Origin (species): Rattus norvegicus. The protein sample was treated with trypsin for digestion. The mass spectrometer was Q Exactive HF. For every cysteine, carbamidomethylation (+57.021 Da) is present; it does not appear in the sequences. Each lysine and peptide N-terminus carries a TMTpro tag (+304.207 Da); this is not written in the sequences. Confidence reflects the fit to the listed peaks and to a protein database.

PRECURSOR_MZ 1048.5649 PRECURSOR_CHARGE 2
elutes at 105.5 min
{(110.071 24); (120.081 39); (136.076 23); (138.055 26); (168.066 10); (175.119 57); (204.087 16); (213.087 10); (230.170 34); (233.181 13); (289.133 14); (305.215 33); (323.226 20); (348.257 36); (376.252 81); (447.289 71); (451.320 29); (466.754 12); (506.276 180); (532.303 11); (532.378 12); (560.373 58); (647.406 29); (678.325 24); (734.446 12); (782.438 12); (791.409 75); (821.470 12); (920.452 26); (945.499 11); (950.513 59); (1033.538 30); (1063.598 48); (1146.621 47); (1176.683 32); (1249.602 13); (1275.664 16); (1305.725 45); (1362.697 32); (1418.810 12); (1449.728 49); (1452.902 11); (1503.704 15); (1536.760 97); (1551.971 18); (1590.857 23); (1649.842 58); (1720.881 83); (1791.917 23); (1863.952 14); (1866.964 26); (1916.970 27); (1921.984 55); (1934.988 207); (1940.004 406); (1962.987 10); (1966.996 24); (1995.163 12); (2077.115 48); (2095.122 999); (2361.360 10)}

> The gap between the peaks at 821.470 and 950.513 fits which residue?
A residue mass of 129.043, that of glutamate (E), matches the observed gap of 129.043.

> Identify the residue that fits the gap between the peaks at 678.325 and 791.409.
The spacing comes out at 113.084. That corresponds to leucine or isoleucine (L/I), residue mass 113.084.

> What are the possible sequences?
  AALSSSELLELGDSLMR 99%

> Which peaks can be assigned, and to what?
y1 at 175.119, y4 at 506.276, y6 at 678.325, y7 at 791.409, y8 at 920.452, y9 at 1033.538, y10 at 1146.621, y11 at 1275.664, y12 at 1362.697, y13 at 1449.728, y14 at 1536.760, y15 at 1649.842, y16 at 1720.881, b1 at 376.252, b2 at 447.289, b3 at 560.373, b4 at 647.406, b6 at 821.470, b7 at 950.513, b8 at 1063.598, b9 at 1176.683, b10 at 1305.725, b11 at 1418.810, b13 at 1590.857, y2-NH3 at 289.133, a1 at 348.257, a3 at 532.378, intact tag at 305.215

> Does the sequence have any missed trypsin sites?
Missed cleavages: none.

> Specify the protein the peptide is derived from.
Ankyrin repeat and IBR domain-containing protein 1 (Ankib1, D4A731), residues 909 to 925.